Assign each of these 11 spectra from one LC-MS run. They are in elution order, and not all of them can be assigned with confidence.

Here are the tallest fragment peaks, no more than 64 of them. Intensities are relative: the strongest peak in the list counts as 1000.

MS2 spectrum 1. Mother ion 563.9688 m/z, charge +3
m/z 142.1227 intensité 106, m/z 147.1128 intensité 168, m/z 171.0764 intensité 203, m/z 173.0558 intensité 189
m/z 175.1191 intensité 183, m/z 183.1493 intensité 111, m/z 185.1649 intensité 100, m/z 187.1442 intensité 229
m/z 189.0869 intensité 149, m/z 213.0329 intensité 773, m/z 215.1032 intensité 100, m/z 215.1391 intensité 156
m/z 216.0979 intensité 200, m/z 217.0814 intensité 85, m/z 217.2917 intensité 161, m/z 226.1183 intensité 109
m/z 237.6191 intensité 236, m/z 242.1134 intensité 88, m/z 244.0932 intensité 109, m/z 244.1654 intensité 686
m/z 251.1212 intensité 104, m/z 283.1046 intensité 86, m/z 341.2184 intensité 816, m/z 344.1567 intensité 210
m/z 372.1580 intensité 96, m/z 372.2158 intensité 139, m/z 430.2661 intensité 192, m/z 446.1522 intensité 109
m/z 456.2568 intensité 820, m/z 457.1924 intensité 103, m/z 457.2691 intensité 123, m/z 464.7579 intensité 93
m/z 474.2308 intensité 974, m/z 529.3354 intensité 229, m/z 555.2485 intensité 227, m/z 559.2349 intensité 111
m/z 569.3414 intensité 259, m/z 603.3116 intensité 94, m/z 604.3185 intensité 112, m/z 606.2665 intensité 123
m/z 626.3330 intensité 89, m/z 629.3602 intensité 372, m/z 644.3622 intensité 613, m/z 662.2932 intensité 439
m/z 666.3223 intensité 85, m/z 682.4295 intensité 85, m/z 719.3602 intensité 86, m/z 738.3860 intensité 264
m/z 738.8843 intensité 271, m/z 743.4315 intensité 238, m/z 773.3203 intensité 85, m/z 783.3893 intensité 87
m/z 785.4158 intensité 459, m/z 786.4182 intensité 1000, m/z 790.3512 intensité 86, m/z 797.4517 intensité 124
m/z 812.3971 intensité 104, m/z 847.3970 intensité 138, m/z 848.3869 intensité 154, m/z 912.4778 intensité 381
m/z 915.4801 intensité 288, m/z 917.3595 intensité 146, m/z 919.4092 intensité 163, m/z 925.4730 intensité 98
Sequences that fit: {"LTPQHDQIQPQSLGK": 0.60}
Fragment annotation: 629.3602 (y_6+); 915.4801 (b_8-H2O+); 738.8843 (y_13++ isotope); 738.3860 (y_13++); 187.1442 (a_2+); 147.1128 (y_1+); 215.1391 (b_2+)
Probable co-eluting peptide: SQDDIIPPSR, 2+, precursor 564.29. Ions: 175.1191 (y_1+); 216.0979 (b_2+); 446.1522 (b_4+); 456.2568 (y_4+); 559.2349 (b_5+); 569.3414 (y_5+); 682.4295 (y_6+); 797.4517 (y_7+); 912.4778 (y_8+)

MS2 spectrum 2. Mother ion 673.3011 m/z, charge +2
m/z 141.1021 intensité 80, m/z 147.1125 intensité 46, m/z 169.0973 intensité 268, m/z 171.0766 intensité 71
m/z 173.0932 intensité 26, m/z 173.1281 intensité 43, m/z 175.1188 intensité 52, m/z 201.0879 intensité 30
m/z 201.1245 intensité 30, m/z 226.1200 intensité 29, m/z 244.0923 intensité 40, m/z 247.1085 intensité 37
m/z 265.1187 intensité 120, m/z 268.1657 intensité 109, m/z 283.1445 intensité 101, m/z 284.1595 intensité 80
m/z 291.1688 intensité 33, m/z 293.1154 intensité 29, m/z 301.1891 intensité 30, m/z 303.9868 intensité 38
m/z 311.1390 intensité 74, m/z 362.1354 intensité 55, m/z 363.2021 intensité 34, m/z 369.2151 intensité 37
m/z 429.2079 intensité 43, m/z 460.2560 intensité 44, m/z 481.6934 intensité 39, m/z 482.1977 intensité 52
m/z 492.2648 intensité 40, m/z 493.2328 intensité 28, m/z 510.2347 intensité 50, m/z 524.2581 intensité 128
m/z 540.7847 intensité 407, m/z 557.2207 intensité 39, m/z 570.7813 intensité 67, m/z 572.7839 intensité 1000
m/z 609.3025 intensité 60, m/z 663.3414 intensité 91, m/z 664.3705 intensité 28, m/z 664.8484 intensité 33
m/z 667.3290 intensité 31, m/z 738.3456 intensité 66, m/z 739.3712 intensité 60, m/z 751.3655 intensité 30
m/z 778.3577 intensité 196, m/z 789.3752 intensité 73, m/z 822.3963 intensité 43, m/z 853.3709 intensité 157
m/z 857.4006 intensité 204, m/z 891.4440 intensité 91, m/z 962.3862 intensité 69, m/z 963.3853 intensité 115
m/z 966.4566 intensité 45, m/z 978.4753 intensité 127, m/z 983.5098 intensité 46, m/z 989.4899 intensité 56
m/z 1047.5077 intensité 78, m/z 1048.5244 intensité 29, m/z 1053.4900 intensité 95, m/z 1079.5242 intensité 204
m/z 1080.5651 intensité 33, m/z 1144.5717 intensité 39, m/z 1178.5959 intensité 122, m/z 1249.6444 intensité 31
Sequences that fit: {"EYSLDEVM[Oxidation]TSR": 0.90}
Fragment annotation: 853.3709 (y_7+); 265.1187 (a_2+); 1053.4900 (y_9+); 789.3752 (y_7-CH4SO+); 738.3456 (y_6+); 609.3025 (y_5+); 989.4899 (y_9-CH4SO+); 362.1354 (b_3-H2O+); 175.1188 (y_1+); 510.2347 (y_4+); 966.4566 (y_8+); 363.2021 (y_3+); 293.1154 (b_2+); 493.2328 (b_4+)

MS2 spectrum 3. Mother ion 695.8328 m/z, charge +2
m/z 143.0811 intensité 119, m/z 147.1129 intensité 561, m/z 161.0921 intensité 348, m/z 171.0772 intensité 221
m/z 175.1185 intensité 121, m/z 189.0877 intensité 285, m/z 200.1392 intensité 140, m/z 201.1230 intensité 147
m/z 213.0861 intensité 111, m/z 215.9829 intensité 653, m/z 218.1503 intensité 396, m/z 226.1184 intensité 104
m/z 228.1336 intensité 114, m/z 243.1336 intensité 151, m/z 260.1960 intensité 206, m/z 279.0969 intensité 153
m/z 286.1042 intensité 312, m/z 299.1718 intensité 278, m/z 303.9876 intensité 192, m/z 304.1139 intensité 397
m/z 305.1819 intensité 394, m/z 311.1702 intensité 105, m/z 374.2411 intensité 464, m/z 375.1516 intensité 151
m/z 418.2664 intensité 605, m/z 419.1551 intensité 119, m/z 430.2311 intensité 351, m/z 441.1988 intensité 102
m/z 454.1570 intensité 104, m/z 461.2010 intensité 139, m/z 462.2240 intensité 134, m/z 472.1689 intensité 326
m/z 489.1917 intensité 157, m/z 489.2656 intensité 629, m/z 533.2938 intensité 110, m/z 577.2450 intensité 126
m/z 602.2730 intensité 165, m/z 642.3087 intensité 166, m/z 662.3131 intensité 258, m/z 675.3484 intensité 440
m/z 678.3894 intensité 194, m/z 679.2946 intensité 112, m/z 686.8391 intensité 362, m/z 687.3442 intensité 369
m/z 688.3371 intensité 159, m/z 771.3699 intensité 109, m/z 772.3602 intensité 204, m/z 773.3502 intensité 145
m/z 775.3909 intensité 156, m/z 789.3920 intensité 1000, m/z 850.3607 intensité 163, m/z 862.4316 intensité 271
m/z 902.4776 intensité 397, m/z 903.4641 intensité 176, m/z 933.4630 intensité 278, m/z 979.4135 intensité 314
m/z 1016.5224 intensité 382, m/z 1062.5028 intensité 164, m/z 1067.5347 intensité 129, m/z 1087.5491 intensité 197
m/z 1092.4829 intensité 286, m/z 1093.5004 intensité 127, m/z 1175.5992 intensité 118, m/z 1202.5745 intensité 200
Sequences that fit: {"LGQLEC[Carbamidomethyl]LDDAEK": 0.85, "LGQLEC[Carbamidomethyl]LDDEAK": 0.05}
The peaks leave doubt about the order of one residue pair.
Fragment annotation for the leading candidate: 147.1129 (y_1+); 979.4135 (y_8+); 1092.4829 (y_9+); 299.1718 (b_3+); 602.2730 (y_10-NH3++); 850.3607 (y_7+); 462.2240 (y_4+); 577.2450 (y_5+)

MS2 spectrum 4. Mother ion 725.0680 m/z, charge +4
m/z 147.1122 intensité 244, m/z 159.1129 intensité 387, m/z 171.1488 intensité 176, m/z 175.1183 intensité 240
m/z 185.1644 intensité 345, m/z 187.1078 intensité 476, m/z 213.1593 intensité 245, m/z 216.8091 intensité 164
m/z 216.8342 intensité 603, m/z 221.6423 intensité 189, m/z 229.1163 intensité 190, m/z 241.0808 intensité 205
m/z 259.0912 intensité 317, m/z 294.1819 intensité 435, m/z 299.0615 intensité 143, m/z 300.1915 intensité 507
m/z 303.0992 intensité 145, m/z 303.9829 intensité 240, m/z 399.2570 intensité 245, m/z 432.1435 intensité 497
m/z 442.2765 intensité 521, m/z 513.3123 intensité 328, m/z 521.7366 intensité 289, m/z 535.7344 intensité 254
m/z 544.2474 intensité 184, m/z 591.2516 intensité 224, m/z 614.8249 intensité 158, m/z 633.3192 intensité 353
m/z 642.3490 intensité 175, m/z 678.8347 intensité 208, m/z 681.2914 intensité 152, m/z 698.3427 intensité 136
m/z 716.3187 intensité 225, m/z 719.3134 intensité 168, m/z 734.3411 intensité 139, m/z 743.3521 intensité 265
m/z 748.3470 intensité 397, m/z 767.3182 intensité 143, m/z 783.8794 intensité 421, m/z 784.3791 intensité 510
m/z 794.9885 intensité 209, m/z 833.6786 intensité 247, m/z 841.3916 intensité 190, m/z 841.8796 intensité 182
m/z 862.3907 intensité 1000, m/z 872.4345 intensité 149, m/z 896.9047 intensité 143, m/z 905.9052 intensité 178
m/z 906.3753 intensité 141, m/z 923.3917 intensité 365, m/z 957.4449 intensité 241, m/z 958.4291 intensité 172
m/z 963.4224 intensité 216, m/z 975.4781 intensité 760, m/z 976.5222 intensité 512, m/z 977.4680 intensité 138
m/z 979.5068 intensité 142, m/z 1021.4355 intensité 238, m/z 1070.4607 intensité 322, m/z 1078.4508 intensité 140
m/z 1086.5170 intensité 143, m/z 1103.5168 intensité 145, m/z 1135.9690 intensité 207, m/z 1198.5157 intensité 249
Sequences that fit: {"GPPQEEEEEEEEEEAAKEDAEAPGLR": 0.90}
Fragment annotation: 442.2765 (y_4+); 513.3123 (y_5+); 743.3521 (y_14++); 957.4449 (y_9+); 175.1183 (y_1+); 678.8347 (y_13++); 221.6423 (y_4++); 642.3490 (y_6+); 767.3182 (b_7+)
Probable co-eluting peptide: ANNLHSGDNFQLNDSEIER, 3+, precursor 725.00. Ions: 633.3192 (y_5+); 748.3470 (y_6+); 862.3907 (y_7+); 923.3917 (b_9+); 1070.4607 (b_10+); 1198.5157 (b_11+)

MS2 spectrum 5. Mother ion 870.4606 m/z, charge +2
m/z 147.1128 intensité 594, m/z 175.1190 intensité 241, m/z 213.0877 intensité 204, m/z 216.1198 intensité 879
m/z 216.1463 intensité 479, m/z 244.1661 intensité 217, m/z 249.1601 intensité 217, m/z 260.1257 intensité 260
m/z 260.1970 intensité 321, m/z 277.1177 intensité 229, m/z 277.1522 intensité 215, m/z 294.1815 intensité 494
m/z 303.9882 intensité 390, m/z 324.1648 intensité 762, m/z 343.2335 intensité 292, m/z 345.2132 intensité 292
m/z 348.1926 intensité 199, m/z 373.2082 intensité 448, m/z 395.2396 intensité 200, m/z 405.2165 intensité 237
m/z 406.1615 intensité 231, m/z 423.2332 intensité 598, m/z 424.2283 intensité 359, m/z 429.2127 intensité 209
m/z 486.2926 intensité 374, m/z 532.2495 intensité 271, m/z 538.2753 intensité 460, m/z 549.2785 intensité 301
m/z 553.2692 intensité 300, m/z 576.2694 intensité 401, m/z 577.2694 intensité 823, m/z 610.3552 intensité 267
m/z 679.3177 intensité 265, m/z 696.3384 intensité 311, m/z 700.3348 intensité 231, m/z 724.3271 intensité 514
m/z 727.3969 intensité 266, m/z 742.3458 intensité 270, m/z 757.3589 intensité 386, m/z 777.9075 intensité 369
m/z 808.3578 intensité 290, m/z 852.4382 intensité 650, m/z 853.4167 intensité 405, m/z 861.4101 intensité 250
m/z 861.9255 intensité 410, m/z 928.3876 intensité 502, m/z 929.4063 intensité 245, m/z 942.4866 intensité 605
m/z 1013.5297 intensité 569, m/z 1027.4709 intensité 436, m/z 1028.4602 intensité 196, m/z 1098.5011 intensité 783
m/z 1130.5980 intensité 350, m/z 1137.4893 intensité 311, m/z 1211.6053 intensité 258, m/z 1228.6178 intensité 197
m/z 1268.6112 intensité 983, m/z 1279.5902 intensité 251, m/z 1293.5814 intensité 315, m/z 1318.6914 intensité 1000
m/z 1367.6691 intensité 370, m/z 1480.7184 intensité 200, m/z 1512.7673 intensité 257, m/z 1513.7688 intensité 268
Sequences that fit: {"VKGDLDVAGPNLEGDLK": 0.90}
Fragment annotation: 942.4866 (y_9+); 147.1128 (y_1+); 1013.5297 (y_10+); 260.1970 (y_2+); 1513.7688 (y_15+ isotope); 727.3969 (b_7+); 1512.7673 (y_15+); 1480.7184 (b_15+)

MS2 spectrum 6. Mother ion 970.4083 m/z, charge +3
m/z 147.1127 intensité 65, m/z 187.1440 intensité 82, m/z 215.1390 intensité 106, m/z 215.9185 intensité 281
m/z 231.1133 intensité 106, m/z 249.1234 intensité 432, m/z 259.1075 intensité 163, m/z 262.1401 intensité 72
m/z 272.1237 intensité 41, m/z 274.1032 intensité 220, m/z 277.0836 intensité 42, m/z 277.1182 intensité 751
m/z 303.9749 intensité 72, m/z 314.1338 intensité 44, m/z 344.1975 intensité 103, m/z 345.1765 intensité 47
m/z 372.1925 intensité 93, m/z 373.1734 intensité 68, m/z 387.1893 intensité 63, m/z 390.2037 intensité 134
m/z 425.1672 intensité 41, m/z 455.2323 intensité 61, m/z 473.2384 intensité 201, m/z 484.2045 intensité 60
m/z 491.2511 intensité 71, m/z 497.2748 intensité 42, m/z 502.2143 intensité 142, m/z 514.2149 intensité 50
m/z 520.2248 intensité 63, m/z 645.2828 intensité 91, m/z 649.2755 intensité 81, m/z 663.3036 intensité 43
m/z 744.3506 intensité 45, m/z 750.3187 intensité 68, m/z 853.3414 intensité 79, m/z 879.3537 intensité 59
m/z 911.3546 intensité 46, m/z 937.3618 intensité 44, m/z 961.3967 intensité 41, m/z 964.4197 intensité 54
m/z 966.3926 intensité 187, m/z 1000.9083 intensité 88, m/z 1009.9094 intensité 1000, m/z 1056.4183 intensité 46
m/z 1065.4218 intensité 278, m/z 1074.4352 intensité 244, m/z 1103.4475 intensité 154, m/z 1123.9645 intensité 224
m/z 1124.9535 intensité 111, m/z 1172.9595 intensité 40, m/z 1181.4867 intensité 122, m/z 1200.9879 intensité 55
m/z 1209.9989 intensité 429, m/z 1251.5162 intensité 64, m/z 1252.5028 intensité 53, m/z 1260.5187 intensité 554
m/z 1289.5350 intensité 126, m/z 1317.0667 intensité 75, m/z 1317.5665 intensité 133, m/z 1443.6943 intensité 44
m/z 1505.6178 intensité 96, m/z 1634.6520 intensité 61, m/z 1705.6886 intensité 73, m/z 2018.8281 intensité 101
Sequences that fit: {"EFITGDVEPTDAESEWHSETEEEDK": 0.99}
Fragment annotation: 1009.9094 (y_17++); 277.1182 (b_2+); 1260.5187 (y_22++); 249.1234 (a_2+); 1209.9989 (y_21++); 1065.4218 (y_18-H2O++); 1074.4352 (y_18++); 1123.9645 (y_19++); 274.1032 (internal-TGD); 473.2384 (b_4-H2O+); 966.3926 (y_8+); 259.1075 (b_2-H2O+); 1103.4475 (y_9+); 502.2143 (y_4-H2O+); 390.2037 (b_3+); 1317.5665 (y_23++ isotope); 1289.5350 (y_10+); 1181.4867 (y_20++); 215.1390 (internal-IT); 2018.8281 (y_17+); 1505.6178 (y_12+); 372.1925 (b_3-H2O+); 645.2828 (b_6-H2O+); 1000.9083 (y_17-H2O++); 187.1440 (internal-IT-CO); 649.2755 (y_5+); 853.3414 (y_14++); 1317.0667 (y_23++); 1705.6886 (y_14+); 262.1401 (y_2+); 491.2511 (b_4+); 373.1734 (y_3-H2O+); 750.3187 (y_6+); 147.1127 (y_1+); 1251.5162 (y_22-H2O++); 387.1893 (internal-ITGD); 520.2248 (y_4+); 1634.6520 (y_13+); 879.3537 (y_7+); 1200.9879 (y_21-H2O++); 964.4197 (parent-H2O+++); 514.2149 (internal-PTDAE); 744.3506 (b_7-H2O+); 314.1338 (internal-PTD); 663.3036 (b_6+); 272.1237 (internal-GDV); 961.3967 (y_16++); 1172.9595 (y_20-NH3++)

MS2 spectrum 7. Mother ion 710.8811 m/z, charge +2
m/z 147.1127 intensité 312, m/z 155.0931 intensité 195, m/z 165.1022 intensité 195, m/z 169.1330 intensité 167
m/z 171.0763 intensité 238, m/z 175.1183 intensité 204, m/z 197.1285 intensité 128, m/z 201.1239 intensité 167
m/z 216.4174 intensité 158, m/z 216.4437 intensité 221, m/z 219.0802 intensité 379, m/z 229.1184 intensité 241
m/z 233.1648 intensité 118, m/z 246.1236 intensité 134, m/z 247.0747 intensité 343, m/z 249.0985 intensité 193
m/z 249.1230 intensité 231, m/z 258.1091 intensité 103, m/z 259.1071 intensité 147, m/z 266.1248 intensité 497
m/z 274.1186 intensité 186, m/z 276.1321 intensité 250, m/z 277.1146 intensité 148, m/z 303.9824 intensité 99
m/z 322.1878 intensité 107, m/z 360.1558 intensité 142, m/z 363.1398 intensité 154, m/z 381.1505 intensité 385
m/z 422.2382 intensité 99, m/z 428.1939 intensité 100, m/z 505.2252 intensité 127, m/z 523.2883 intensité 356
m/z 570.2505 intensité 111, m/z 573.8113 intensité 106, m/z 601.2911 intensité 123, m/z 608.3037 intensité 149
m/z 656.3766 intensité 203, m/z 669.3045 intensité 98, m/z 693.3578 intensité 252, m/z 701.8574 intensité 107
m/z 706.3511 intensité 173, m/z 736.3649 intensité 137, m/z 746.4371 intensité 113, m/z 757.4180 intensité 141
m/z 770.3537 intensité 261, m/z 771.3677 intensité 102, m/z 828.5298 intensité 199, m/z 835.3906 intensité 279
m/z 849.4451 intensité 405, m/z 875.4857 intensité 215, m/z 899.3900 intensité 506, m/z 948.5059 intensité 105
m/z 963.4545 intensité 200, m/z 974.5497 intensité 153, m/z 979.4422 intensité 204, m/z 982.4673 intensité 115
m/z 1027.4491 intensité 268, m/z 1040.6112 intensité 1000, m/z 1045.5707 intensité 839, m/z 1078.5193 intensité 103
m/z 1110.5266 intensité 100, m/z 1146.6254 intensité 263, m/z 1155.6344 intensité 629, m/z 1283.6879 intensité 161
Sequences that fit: {"HQDPDSLIAGVIR": 0.90}
Fragment annotation: 1040.6112 (y_10+); 1155.6344 (y_11+); 266.1248 (b_2+); 381.1505 (b_3+); 175.1183 (y_1+); 828.5298 (y_8+); 249.0985 (b_2-NH3+); 1283.6879 (y_12+); 363.1398 (b_3-H2O+)
Probable co-eluting peptide: DMFQETM[Oxidation]EAFR, 2+, precursor 710.80. Ions: 247.0747 (b_2+); 322.1878 (y_2+); 669.3045 (y_5+); 770.3537 (y_6+); 899.3900 (y_7+); 1027.4491 (y_8+)

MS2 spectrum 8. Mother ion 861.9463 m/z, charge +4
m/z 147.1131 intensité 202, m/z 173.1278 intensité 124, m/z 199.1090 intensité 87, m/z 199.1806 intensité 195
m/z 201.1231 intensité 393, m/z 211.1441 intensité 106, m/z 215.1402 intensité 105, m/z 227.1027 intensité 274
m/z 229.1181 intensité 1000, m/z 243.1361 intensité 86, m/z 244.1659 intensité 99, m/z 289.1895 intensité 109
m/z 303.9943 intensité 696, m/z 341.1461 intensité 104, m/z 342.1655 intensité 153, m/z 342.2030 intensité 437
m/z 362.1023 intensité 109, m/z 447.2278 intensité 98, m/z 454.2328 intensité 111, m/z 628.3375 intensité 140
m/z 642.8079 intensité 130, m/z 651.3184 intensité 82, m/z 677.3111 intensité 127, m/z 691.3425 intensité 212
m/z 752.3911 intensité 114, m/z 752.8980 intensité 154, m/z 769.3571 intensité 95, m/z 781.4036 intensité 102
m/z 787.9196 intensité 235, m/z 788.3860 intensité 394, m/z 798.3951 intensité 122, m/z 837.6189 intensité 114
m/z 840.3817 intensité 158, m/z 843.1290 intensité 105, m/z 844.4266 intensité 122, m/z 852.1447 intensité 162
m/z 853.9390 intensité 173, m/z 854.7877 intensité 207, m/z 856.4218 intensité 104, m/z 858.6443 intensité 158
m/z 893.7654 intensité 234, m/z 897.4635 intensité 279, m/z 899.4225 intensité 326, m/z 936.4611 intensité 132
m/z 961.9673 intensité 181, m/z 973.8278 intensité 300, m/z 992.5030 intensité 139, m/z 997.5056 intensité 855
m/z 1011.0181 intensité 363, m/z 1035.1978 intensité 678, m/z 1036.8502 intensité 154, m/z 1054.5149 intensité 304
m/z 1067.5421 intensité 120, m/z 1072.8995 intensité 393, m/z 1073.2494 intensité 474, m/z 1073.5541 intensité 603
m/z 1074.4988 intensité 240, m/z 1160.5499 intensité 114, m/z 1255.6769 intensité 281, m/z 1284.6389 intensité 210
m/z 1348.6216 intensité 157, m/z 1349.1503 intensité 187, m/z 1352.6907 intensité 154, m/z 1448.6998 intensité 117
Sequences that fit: {"VEIIANDQGNRITPSYVAFTPEGERLIGDAAK": 0.90}
Fragment annotation: 229.1181 (b_2+); 997.5056 (y_28+++); 1035.1978 (y_29+++); 342.2030 (b_3+); 201.1231 (a_2+); 1072.8995 (y_30+++); 1011.0181 (y_19++); 1054.5149 (b_10+); 973.8278 (y_27+++); 1255.6769 (y_12+); 897.4635 (y_25+++); 227.1027 (internal-PE); 787.9196 (y_15++); 854.7877 (y_24+++); 147.1131 (y_1+); 752.8980 (b_14-NH3++); 628.3375 (y_12++); 752.3911 (y_14++); 289.1895 (y_3+); 215.1402 (internal-IT); 447.2278 (internal-PSYV); 199.1090 (internal-TP); 243.1361 (internal-EI)

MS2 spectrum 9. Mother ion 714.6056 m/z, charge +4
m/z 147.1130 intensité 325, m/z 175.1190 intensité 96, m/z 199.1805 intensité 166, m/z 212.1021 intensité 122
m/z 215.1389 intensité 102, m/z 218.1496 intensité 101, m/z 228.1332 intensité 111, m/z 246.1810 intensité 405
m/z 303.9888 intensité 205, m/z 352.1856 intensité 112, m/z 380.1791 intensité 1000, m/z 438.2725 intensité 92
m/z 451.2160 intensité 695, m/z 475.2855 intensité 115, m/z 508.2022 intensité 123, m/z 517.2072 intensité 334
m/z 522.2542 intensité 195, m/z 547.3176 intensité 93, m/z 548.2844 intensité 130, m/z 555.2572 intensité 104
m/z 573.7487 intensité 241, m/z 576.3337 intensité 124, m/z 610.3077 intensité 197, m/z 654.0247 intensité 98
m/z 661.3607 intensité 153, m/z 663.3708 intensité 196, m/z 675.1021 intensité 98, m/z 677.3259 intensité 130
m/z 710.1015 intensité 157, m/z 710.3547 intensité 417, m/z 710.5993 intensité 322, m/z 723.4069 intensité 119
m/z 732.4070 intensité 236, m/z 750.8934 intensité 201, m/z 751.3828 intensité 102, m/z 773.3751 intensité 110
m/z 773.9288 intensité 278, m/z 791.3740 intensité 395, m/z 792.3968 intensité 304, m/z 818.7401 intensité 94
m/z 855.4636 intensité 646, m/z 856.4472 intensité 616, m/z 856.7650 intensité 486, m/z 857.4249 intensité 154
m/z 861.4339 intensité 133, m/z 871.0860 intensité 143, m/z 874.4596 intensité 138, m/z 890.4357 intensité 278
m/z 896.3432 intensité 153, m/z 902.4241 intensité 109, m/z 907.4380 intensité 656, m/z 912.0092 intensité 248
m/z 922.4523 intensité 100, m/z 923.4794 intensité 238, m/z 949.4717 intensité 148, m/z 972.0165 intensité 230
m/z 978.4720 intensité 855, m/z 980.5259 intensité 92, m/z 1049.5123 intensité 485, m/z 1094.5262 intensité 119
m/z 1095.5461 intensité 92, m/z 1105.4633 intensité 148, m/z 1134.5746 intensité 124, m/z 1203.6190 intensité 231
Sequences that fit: {"C[Carbamidomethyl]KDDEFTHLYTLIVRPNNTYEVK": 0.90}
Fragment annotation: 855.4636 (y_14++); 710.3547 (parent-NH3++++); 246.1810 (y_2+); 517.2072 (b_8++); 147.1130 (y_1+); 710.5993 (parent-NH3++++ isotope); 773.9288 (y_13++); 912.0092 (y_15++); 573.7487 (b_9++); 972.0165 (y_16-NH3++); 710.1015 (parent-H2O++++); 896.3432 (b_7+); 508.2022 (b_8-H2O++); 723.4069 (y_12++); 773.3751 (b_19+++); 654.0247 (y_16+++); 980.5259 (y_16++)
Probable co-eluting peptide: APEAWDYSQGFVNEEMIR, 3+, precursor 714.66. Ions: 175.1190 (y_1+); 548.2844 (y_4+); 555.2572 (b_5+); 677.3259 (y_5+); 791.3740 (y_6+); 890.4357 (y_7+); 1094.5262 (y_9+); 1105.4633 (b_10+)

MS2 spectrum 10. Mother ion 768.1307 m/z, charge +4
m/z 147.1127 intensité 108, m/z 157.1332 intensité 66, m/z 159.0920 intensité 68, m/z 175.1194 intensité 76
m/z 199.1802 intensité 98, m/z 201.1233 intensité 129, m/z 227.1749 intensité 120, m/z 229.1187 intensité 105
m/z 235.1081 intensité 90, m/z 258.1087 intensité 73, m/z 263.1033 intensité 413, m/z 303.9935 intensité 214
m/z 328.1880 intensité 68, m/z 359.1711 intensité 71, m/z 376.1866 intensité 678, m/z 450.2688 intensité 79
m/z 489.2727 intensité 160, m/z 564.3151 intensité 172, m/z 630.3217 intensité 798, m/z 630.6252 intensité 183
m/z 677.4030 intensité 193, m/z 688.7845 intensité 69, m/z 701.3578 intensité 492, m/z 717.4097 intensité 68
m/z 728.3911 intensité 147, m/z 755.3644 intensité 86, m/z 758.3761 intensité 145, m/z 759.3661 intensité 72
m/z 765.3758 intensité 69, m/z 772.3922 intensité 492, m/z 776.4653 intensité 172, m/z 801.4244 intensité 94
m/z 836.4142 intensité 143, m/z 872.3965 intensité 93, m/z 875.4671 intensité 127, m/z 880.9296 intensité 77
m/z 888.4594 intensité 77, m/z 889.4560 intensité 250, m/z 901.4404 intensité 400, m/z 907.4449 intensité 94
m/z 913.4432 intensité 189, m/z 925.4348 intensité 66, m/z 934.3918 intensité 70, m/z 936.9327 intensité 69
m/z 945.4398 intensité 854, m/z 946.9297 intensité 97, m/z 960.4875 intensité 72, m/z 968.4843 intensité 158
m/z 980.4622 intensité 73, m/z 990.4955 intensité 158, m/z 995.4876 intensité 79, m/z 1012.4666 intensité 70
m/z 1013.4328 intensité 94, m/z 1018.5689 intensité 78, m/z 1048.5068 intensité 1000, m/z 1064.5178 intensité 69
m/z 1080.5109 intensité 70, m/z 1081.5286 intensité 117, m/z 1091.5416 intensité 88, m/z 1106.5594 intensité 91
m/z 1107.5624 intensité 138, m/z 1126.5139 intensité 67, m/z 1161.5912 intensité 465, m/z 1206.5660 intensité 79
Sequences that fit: {"EAGFPPGVVNIVPGYGPTAGAAISSHM[Oxidation]DVDK": 0.60}
Fragment annotation: 945.4398 (y_19++); 772.3922 (y_23+++); 913.4432 (y_19-CH4SO++); 630.6252 (y_19+++); 564.3151 (internal-PPGVVN); 968.4843 (b_10+); 147.1127 (y_1+); 755.3644 (b_8+); 450.2688 (internal-PPGVV); 258.1087 (b_3+); 934.3918 (y_8+); 936.9327 (y_19-NH3++)
Probable co-eluting peptide: GTSVDGHSLASSNTDFAFSLYK, 3+, precursor 768.70. Ions: 875.4671 (y_7+); 925.4348 (b_10+); 990.4955 (y_8+); 1012.4666 (b_11+); 1091.5416 (y_9+)

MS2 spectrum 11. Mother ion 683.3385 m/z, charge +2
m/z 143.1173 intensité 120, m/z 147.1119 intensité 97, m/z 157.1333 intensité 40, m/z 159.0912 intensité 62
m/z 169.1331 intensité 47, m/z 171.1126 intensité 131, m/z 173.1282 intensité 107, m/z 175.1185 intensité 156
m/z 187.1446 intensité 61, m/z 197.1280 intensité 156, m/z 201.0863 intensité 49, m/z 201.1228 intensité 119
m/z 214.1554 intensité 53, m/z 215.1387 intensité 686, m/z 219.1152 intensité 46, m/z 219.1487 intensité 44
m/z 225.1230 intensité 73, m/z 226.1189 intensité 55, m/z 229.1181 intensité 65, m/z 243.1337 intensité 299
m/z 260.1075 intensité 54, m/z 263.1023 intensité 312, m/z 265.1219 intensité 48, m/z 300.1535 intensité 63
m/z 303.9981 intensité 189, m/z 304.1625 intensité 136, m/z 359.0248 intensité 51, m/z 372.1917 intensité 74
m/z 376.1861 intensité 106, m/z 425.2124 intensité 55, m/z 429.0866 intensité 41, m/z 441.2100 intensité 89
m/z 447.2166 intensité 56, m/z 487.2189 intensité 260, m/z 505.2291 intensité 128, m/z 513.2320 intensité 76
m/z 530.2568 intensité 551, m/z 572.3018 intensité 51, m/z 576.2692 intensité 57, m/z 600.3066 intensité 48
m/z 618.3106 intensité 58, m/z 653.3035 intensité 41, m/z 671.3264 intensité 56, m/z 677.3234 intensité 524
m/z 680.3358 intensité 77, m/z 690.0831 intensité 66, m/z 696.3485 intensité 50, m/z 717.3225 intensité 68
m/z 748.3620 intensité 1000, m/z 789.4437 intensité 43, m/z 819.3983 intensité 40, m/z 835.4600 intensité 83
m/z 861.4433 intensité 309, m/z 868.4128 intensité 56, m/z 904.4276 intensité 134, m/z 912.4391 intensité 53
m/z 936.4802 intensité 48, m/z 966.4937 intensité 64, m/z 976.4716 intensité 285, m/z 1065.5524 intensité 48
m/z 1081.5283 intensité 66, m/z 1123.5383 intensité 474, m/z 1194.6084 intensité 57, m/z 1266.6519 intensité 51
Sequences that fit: {"EIFDIAFPEER": 0.99}
Fragment annotation: 748.3620 (y_6+); 215.1387 (a_2+); 530.2568 (y_4+); 677.3234 (y_5+); 1123.5383 (y_9+); 263.1023 (internal-FD); 861.4433 (y_7+); 243.1337 (b_2+); 976.4716 (y_8+); 487.2189 (b_4-H2O+); 175.1185 (y_1+); 304.1625 (y_2+); 505.2291 (b_4+); 201.1228 (internal-DI-CO); 376.1861 (internal-IFD); 513.2320 (y_4-NH3+); 372.1917 (b_3-H2O+); 225.1230 (b_2-H2O+); 229.1181 (internal-DI); 300.1535 (internal-DIA); 618.3106 (b_5+); 600.3066 (b_5-H2O+)

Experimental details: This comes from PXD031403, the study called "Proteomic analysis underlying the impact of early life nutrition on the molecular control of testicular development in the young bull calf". The sample was prepared from Bos taurus. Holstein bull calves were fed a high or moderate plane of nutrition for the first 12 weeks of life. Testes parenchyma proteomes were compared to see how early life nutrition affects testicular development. The sample: material: testes parenchyma. Enzyme used for proteolysis: trypsin. Acquisition: HCD on Q Exactive.